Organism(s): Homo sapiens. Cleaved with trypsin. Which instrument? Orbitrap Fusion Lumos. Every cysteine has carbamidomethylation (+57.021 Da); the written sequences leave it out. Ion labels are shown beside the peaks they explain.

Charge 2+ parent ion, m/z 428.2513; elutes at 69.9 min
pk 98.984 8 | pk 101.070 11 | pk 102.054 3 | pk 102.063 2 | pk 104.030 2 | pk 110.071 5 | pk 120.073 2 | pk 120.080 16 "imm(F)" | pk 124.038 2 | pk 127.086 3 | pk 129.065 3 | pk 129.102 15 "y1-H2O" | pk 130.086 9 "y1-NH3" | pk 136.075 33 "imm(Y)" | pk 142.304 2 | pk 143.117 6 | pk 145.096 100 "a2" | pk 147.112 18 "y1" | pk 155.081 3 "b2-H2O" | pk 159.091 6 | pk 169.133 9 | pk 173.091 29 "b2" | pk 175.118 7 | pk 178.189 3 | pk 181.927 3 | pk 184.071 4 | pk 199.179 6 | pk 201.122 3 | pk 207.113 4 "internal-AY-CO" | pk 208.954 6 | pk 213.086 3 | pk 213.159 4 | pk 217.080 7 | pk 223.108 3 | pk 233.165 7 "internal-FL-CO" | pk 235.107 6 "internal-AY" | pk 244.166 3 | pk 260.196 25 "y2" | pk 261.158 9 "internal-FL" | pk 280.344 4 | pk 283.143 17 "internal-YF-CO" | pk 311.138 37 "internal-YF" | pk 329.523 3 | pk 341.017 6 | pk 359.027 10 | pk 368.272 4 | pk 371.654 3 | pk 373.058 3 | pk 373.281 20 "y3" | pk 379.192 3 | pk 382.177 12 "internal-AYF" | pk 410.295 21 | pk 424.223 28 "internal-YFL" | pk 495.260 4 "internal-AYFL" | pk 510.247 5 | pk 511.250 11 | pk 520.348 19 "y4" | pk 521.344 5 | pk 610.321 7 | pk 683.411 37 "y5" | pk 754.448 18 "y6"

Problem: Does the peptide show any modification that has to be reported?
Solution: Negative.

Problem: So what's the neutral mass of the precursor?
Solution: 854.488 Da, where the mass equals 2 times (m/z − 1.00728).

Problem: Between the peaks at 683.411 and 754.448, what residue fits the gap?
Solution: The spacing of 71.037 matches alanine (A), whose residue mass is 71.037.

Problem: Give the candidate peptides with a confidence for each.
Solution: TAYFLLK [very strong, 99%]

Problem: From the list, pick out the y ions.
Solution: y1, y2, y3, y4, y5 and y6.

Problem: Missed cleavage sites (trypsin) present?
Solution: No, none.